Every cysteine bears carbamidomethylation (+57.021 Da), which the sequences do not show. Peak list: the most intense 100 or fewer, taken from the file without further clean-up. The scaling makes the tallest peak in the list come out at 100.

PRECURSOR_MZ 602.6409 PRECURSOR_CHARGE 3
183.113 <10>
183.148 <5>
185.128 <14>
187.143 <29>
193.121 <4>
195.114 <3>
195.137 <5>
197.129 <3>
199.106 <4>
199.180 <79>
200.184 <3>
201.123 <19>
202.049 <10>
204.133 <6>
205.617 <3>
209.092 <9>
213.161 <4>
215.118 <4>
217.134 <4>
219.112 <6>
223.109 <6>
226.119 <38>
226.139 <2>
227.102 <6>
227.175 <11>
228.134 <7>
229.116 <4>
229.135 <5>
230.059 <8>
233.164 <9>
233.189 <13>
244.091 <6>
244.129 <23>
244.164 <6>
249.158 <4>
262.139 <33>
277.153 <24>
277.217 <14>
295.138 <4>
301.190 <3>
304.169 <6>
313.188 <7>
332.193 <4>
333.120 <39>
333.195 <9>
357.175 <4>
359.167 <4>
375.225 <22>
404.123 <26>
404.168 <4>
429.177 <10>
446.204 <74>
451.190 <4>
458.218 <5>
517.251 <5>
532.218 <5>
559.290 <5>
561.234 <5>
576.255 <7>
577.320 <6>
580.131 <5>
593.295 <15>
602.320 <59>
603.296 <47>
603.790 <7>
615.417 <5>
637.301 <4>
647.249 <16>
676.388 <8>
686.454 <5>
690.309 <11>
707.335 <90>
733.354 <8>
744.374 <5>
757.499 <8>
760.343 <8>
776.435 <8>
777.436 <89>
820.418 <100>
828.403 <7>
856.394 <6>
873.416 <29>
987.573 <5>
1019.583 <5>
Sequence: ILDKCNEIINW[Dioxidation]LDK [90%]
Monoisotopic mass: 1804.9029 Da
Error: -1.1 ppm
Intensity explained: 44%
Bond coverage: 8 of 13
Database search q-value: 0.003
Source protein: Heat shock cognate 71 kDa protein (HSPA8, P11142)
Position in protein: 570-583
Measured neutral mass: 1804.901 Da
Ions assigned: 262.139 is y2, 375.225 is y3, 593.295 is y4, 707.335 is y5, 820.418 is y6, 227.175 is b2, 744.374 is b6, 873.416 is b7, 244.129 is y2-H2O, 690.309 is y5-NH3, 856.394 is b7-NH3, 199.180 is a2, 357.175 is NEI internal, 404.123 is CNE internal, 446.204 is INW[Dioxidation] internal, 532.218 is KCNE internal, 559.290 is IINW[Dioxidation] internal, 561.234 is NW[Dioxidation]LD internal, 200.184 is a2 isotope

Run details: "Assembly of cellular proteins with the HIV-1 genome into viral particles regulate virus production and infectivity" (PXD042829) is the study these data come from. Material from Homo sapiens was analysed. Recorded for this sample: strain: SupT1; material: Flag immunoprecipitate from cell lysate. The peptides come from proteins digested with trypsin. The measurements were made on Q Exactive. The software merged each recognised isotope cluster into one peak at charge 1.